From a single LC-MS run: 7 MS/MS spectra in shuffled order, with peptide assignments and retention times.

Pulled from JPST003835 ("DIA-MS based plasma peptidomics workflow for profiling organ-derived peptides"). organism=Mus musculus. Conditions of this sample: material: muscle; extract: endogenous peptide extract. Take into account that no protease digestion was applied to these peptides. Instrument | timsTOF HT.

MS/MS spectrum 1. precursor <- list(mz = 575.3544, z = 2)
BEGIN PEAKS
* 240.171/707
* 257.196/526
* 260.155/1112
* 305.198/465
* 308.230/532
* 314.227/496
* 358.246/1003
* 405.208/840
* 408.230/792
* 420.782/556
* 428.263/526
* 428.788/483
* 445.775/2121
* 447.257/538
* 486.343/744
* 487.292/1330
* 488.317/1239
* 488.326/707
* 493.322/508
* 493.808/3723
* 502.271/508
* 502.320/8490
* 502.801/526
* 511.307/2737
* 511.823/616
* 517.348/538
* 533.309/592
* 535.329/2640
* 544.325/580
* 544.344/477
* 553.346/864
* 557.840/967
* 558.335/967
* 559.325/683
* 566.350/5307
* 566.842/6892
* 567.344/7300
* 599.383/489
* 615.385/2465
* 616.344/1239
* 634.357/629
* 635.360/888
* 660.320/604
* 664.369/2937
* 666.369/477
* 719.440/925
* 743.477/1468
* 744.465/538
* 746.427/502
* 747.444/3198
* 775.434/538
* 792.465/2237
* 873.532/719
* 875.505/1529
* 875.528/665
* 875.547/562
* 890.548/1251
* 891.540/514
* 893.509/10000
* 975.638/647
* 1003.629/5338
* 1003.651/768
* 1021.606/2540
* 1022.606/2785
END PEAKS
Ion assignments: 240.171 b2-NH3, 257.196 b2, 358.246 b3, 445.775 b7++, 447.257 y7++, 486.343 b4, 487.292 internal-KTKE, 493.808 b8-NH3++, 502.320 b8++, 502.801 y8-NH3++, 511.307 y8++, 533.309 internal-KEKF, 535.329 y4, 566.350 prec-H2O++, 566.842 prec-NH3++, 567.344 prec-NH3++ isotope, 615.385 b5, 664.369 y5, 743.477 b6, 775.434 y6-NH3, 792.465 y6, 873.532 b7-NH3, 875.505 y7-H2O, 890.548 b7, 893.509 y7, 975.638 a8, 1003.629 b8, 1021.606 y8, 1022.606 y8 isotope
Putative peptide: KKTKEKFLQ
Confidence: 99%
tR = 5.6 min

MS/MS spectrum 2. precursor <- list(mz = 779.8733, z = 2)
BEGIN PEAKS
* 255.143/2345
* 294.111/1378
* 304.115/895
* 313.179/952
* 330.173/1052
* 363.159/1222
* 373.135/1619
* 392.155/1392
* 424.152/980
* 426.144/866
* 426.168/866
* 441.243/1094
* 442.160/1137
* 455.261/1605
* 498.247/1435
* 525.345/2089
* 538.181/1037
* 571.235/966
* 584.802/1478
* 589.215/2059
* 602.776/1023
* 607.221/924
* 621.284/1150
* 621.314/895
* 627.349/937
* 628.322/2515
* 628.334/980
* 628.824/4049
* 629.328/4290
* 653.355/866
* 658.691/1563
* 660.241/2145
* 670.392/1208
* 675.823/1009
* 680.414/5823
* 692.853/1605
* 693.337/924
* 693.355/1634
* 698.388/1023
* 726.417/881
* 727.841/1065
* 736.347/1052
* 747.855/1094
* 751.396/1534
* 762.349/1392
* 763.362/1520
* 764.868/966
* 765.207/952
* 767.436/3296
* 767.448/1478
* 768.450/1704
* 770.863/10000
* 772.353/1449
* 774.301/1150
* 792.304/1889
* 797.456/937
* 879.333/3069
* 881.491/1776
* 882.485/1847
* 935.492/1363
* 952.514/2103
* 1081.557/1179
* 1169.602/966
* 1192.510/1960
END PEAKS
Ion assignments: 255.143 y2, 304.115 b3, 373.135 b4-H2O, 441.243 y8++, 455.261 y4, 584.802 y11++, 589.215 b6-H2O, 607.221 b6, 628.322 y12++, 660.241 b7-H2O, 680.414 y6, 692.853 y13++, 693.337 b14-H2O++, 693.355 y13++ isotope, 727.841 y14-NH3++, 736.347 y14++, 767.436 y7, 770.863 prec-H2O++, 774.301 b8-H2O, 792.304 b8, 879.333 b9, 881.491 y8, 935.492 y9-NH3, 952.514 y9, 1081.557 y10
Putative peptide: SSESSEANSPKSIVH
Confidence: 99%
tR = 8.2 min

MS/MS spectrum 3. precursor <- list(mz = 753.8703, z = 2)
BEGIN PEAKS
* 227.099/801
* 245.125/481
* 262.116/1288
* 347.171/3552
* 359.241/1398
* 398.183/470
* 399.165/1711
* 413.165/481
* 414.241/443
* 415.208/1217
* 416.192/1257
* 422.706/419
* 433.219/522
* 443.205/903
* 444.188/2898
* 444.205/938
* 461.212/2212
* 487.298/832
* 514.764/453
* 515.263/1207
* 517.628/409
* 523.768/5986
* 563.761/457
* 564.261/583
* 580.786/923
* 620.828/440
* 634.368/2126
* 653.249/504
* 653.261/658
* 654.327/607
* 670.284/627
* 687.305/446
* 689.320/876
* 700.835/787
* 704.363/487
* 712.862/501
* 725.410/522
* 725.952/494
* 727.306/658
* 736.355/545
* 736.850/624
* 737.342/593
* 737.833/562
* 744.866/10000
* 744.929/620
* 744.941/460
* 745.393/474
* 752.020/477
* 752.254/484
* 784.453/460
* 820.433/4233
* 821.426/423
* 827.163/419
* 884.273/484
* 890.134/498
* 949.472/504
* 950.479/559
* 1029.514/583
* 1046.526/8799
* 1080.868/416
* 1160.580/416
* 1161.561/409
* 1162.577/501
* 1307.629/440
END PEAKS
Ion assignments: 262.116 internal-FN, 347.171 b3, 359.241 y3, 413.165 internal-PEGE, 433.219 a4, 443.205 b4-H2O, 444.188 b4-NH3, 461.212 b4, 487.298 y4, 514.764 y9-H2O++, 515.263 y9-NH3++, 523.768 y9++, 580.786 y10++, 634.368 y5, 654.327 y11++, 670.284 b6-NH3, 687.305 b6, 700.835 b12-NH3++, 727.306 b7-NH3, 744.866 prec-H2O++, 745.393 y6-H2O, 820.433 y7, 949.472 y8, 950.479 y8 isotope, 1029.514 y9-NH3, 1046.526 y9, 1160.580 y10, 1307.629 y11
Putative peptide: QAFNPEGEFQRLA
Confidence: 99%
tR = 32.0 min

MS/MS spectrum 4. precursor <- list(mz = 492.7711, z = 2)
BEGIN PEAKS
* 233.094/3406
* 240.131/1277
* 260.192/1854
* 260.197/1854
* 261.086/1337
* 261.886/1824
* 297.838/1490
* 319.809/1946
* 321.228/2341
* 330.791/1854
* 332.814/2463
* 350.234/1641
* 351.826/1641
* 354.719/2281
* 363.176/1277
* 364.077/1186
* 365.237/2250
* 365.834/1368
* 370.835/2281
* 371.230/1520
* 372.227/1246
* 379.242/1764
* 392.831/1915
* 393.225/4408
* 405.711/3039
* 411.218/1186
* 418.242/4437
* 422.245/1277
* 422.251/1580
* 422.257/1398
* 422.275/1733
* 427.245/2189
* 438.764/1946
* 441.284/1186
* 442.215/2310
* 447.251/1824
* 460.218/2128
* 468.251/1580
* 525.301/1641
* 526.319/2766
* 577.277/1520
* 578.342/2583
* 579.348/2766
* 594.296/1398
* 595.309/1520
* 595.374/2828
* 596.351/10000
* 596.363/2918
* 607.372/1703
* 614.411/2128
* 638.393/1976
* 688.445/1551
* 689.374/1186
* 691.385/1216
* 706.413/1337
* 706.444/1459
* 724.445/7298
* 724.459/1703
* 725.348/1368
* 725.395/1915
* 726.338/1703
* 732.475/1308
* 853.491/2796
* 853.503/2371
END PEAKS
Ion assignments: 233.094 a2, 260.197 y2, 261.086 b2, 363.176 b7++, 379.242 y3-H2O, 418.242 y8-H2O++, 427.245 y8++, 442.215 b4-H2O, 460.218 b4, 596.351 y6, 724.445 y7, 725.348 b7, 853.491 y8
Putative peptide: MEKAGAHLK
Confidence: 99%
tR = 5.1 min

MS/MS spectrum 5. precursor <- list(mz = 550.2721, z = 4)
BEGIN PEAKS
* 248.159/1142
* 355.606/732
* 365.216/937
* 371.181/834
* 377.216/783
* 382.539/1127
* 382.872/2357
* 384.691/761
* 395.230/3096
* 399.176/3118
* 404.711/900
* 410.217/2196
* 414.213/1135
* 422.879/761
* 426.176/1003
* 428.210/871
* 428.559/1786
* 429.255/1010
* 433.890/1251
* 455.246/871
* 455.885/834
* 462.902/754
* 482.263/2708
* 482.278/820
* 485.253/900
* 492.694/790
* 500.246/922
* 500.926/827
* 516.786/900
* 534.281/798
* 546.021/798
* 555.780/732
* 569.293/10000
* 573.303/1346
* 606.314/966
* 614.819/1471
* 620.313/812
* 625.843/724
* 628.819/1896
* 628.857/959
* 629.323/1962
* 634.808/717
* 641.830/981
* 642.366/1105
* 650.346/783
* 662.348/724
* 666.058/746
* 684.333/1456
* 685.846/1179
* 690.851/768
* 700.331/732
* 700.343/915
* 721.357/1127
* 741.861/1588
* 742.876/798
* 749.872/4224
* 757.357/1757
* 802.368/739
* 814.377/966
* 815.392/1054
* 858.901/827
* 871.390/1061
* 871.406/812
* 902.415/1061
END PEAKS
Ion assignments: 248.159 y2, 371.181 a4, 377.216 y3-H2O, 395.230 y3, 399.176 b4, 482.263 y4, 500.246 b16+++, 546.021 prec-NH3++++, 555.780 b11-H2O++, 569.293 b6, 620.313 b12-NH3++, 628.819 b12++, 629.323 b12++ isotope, 684.333 b14-NH3++, 700.331 y6, 721.357 b15++, 749.872 b16++, 757.357 y7, 814.377 y8, 815.392 b17++, 858.901 b18++, 871.390 y9, 902.415 b19++
Putative peptide: GGHFGLKMRGSQAGGGMSSFKT
Confidence: 99%
tR = 16.9 min

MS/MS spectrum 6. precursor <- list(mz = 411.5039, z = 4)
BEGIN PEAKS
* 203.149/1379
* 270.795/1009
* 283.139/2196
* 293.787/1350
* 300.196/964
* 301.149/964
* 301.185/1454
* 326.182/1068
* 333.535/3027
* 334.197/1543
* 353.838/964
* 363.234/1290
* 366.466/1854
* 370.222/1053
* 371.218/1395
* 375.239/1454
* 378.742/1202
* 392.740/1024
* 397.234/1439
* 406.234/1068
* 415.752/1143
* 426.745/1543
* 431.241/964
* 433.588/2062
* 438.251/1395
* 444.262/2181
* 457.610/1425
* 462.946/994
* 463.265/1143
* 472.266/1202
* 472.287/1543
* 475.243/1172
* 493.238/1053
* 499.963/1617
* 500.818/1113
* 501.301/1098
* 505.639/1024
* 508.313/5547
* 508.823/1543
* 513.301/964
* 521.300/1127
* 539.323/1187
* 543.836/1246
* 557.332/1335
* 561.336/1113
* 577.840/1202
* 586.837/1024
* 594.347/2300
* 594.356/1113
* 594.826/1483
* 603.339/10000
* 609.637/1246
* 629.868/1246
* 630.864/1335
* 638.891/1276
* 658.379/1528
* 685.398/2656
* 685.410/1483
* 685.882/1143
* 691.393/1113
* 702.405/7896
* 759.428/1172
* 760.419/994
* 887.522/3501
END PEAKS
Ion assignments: 301.149 internal-AGAT, 370.222 b8-NH3++, 378.742 b8++, 415.752 y7++, 444.262 y8++, 462.946 y14+++, 472.266 y3-NH3, 505.639 y15+++, 508.313 y9++, 539.323 b6-H2O, 543.836 y10++, 557.332 b6, 594.356 y11++, 603.339 y5, 629.868 y12++, 658.379 y13++, 685.398 y14-NH3++, 702.405 y6, 887.522 y8
Putative peptide: KKAGATAKGKVGGRWK
Confidence: 99%
tR = 4.0 min

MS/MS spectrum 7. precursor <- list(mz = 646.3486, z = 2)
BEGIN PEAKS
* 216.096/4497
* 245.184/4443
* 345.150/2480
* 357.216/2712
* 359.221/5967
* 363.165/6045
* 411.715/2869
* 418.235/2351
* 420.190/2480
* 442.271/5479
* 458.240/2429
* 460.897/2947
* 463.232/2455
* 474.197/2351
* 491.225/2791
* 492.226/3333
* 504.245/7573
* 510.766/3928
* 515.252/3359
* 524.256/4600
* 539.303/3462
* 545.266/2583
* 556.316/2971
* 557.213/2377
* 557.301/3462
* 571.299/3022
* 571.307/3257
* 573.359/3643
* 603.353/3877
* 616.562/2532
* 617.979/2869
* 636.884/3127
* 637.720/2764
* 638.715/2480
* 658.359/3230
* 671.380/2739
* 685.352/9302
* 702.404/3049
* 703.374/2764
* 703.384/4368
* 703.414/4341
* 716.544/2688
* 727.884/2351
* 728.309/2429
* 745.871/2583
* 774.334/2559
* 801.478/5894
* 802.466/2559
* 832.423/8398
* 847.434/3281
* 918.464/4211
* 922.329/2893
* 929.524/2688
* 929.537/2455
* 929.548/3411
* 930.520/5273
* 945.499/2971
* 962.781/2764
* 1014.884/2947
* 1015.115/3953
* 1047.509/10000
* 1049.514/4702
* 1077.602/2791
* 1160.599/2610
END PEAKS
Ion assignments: 216.096 b2, 245.184 y2, 345.150 b3-H2O, 363.165 b3, 420.190 b4, 463.232 a5, 474.197 b5-NH3, 491.225 b5, 515.252 b10-H2O++, 524.256 b10++, 573.359 y5, 702.404 y6, 801.478 y7, 847.434 b8, 918.464 b9, 929.524 y9, 1047.509 b10, 1160.599 b11
Putative peptide: SQFGAVEKAEII
Confidence: 99%
tR = 28.8 min